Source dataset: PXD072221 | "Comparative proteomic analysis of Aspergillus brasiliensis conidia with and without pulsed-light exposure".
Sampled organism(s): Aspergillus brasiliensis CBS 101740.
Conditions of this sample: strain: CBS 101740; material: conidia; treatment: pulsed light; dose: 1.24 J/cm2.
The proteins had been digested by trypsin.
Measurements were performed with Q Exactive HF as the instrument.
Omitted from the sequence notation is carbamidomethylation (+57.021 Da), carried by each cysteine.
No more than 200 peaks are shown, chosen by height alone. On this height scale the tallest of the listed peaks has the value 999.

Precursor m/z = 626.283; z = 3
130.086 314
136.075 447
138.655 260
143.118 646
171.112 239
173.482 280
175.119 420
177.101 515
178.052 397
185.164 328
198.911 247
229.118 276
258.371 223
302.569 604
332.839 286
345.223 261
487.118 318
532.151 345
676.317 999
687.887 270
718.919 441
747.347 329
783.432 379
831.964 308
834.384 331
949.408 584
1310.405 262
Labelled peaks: 175.119 = y1, 345.223 = y3, 676.317 = y6, 747.347 = y7, 834.384 = y8, 949.408 = y9, 171.112 = b2, 143.118 = a2
Putative peptide: AVDDDGEILDSAGNCIGR - 90%
Molecular formula: C74H121N23O32S; Intensity explained: 37%; Backbone bonds with an ion: 7 of 17; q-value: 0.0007; Protein match: DUF6987 domain-containing protein (ASPBRDRAFT_130294, A0A1L9UDQ2); Precursor neutral mass: 1875.827 Da